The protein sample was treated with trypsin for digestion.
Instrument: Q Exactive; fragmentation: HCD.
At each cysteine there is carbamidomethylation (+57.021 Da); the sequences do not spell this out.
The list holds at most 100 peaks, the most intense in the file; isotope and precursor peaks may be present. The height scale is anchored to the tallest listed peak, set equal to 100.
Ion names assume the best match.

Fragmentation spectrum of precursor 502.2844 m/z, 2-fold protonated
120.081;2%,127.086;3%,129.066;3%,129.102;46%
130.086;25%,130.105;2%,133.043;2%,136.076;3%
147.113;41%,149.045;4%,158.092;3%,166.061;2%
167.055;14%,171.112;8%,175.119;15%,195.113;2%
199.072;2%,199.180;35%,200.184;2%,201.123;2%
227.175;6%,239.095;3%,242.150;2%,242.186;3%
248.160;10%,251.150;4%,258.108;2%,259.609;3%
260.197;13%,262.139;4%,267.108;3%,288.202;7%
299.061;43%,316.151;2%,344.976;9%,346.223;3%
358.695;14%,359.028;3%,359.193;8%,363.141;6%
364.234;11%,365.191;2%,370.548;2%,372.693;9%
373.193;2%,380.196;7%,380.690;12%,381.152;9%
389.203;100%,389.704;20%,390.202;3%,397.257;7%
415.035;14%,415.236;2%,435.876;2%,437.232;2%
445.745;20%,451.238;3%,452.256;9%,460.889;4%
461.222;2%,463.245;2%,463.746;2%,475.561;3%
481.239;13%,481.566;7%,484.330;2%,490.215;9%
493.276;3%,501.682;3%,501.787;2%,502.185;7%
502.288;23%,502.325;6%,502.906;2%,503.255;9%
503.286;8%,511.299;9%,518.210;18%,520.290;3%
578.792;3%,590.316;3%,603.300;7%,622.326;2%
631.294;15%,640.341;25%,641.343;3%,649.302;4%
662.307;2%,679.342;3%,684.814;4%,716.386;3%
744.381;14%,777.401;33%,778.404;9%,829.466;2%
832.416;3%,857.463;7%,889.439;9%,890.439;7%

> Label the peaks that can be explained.
147.113 y1, 260.197 y2, 397.257 y3, 511.299 y4, 640.341 y5, 777.401 y6, 389.203 y6²⁺, 445.745 y7²⁺, 227.175 b2, 364.234 b3, 493.276 b4, 744.381 b6, 372.693 b6²⁺, 857.463 b7, 129.102 y1-H2O, 130.086 y1-NH3, 242.186 y2-H2O, 622.326 y5-H2O, 380.196 y6-H2O²⁺, 380.690 y6-NH3²⁺, 437.232 y7-NH3²⁺, 346.223 b3-H2O, 199.180 a2, 716.386 a6, 829.466 a7, 502.288 precursor²⁺, 251.150 int. LH, 267.108 int. HE, 363.141 int. HEN-H2O, 365.191 int. NHL, 381.152 int. HEN, 518.210 int. HENH, 130.105 y1-H2O iso1, 200.184 a2 iso1, 373.193 b6²⁺ iso1, 389.704 y6²⁺ iso1, 390.202 y6²⁺ iso2, 641.343 y5 iso1, 778.404 y6 iso1

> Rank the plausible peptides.
* LLHENHLK [fairly confident]

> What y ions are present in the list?
y1, y2, y3, y4, y5, y6 and y7.

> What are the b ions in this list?
b2, b3, b4, b6 and b7.

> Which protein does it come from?
Anoctamin-6 (ANO6, Q4KMQ2), residues 877 to 884.

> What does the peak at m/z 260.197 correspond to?
Assignment for m/z 260.197: y2, i.e. the last 2 residues (LK), charge 1+.